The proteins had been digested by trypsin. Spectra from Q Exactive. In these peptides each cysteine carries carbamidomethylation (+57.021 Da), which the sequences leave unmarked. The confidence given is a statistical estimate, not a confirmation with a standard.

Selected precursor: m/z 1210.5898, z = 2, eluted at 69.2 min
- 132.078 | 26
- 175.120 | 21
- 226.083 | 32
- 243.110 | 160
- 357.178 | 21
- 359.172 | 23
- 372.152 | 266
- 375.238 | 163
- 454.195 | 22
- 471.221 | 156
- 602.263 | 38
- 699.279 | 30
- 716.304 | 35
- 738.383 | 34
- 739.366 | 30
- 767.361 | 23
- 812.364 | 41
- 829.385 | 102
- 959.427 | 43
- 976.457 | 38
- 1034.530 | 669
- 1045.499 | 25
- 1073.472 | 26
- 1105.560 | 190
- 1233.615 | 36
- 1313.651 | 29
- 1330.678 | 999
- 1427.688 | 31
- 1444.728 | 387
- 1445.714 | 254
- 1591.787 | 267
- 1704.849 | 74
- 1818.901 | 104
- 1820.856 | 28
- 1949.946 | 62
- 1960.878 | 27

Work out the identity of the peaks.
175.120	y1
375.238	y3
738.383	y6
1034.530	y9
1105.560	y10
1233.615	y11
1330.678	y12
1444.728	y13
1591.787	y14
1704.849	y15
1818.901	y16
1949.946	y17
243.110	b2
372.152	b3
471.221	b4
602.263	b5
716.304	b6
829.385	b7
976.457	b8
1313.651	y12-17
1427.688	y13-17
226.083	b2-17
454.195	b4-17
699.279	b6-17
812.364	b7-17
959.427	b8-17
1073.472	b9-17
357.178	int. QEV
359.172	int. FNP

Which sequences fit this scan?
NQEVMNLFNPQAPAQTFDSIR (99%)

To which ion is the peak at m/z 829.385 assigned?
The signal at m/z 829.385 corresponds to b7, namely the first 7 residues (NQEVMNL), charge 1+.

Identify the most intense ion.
The ion at m/z 1330.678 is y12, corresponding to the last 12 residues (PQAPAQTFDSIR), charge 1+.